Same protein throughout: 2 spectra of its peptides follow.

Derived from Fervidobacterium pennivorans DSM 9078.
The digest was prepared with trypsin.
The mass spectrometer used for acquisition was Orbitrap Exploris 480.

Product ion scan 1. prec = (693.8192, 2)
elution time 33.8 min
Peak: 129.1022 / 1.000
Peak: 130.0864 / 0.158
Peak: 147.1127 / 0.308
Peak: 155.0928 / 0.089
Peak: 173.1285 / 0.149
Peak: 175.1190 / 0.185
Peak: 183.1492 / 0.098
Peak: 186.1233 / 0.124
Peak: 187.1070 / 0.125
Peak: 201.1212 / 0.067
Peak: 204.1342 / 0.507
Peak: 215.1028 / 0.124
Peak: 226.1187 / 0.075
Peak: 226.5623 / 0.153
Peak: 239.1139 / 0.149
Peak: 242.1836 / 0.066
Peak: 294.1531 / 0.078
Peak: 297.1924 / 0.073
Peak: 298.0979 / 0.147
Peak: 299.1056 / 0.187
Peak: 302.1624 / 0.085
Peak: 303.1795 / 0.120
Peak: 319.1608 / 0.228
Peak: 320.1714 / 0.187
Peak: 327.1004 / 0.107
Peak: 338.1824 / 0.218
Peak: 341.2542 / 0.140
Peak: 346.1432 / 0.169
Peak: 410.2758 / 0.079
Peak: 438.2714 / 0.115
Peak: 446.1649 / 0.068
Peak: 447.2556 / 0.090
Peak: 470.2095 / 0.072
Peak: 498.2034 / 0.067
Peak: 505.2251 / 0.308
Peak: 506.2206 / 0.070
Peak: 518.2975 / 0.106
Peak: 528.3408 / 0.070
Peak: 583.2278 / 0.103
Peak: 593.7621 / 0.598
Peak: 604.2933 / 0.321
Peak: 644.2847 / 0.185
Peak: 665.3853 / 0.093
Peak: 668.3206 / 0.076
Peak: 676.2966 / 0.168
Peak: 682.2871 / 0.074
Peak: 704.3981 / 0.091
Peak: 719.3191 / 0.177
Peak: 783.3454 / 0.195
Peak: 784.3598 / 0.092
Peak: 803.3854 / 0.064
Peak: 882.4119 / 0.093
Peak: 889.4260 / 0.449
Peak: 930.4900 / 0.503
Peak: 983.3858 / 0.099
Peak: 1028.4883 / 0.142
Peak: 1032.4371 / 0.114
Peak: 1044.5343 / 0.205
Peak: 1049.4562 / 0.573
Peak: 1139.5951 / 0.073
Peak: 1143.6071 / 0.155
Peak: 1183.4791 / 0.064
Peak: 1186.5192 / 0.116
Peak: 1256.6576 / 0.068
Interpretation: VTHC(cam)GIDVGEDGK
Match confidence: confident
Runners-up: none in contention
Annotated peaks:
- 129.10: y1-H2O
- 593.76: y11 2+
- 1049.46: y10
- 204.13: y2
- 889.43: y9
- 604.29: y6
- 147.11: y1
- 505.23: y5
- 319.16: y3
- 338.18: b3
- 783.35: b7
- 320.17: b3-H2O
- 644.28: y12 2+
- 719.32: y7
- 130.09: y1-NH3
- 173.13: a2
- 239.11: TH internal
- 298.10: HC(cam) internal
- 187.11: y2-NH3
- 186.12: y2-H2O
- 215.10: DV internal
- 1186.52: y11
- 1032.44: y10-NH3
- 882.41: b8
- 668.32: b6
- 201.12: b2

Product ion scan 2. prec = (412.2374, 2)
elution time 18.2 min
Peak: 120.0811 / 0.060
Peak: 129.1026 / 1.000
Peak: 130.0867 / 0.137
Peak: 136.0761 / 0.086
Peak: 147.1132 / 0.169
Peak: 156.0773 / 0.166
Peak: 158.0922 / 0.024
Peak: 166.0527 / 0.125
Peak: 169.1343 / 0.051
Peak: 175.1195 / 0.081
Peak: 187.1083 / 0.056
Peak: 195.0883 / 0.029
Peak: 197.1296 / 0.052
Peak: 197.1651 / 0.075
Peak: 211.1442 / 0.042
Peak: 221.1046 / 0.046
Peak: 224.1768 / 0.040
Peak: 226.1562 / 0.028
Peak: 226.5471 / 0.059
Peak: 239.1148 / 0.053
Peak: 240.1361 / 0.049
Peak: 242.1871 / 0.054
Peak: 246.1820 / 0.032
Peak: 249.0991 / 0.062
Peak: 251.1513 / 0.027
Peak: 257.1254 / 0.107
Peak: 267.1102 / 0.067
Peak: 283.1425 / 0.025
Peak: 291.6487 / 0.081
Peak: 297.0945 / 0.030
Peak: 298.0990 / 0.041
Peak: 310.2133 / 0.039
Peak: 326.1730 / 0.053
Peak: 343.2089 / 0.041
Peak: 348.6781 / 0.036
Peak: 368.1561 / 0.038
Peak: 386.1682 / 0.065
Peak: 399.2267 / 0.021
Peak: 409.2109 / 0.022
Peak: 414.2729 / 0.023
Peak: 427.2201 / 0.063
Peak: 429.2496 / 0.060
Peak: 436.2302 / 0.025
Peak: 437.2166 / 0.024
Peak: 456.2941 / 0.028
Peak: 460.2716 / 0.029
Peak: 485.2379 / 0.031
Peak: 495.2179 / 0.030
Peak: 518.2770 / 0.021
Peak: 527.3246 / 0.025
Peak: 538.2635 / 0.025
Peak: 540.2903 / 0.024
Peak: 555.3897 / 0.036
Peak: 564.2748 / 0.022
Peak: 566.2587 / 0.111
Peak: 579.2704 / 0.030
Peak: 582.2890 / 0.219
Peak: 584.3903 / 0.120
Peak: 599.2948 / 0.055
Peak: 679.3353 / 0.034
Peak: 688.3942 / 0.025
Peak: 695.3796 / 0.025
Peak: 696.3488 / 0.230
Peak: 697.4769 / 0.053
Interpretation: KLPVETH
Match confidence: confident
Runners-up: none in contention
Annotated peaks:
- 582.29: y5
- 156.08: y1
- 257.13: y2
- 291.65: y5 2+
- 386.17: y3
- 427.22: PVET internal
- 242.19: b2
- 239.11: y2-H2O
- 326.17: PVE internal
- 211.14: b4-NH3 2+
- 224.18: b2-H2O
- 310.21: LPV internal
- 368.16: y3-H2O
- 485.24: y4
- 695.38: y6
- 564.27: y5-H2O

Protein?
Transketolase (Ferpe_1960, H9UER5).

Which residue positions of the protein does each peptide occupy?
KLPVETH (282-288), VTHCGIDVGEDGK (410-422).

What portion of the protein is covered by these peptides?
That is 20 of 621 residues, so 3%.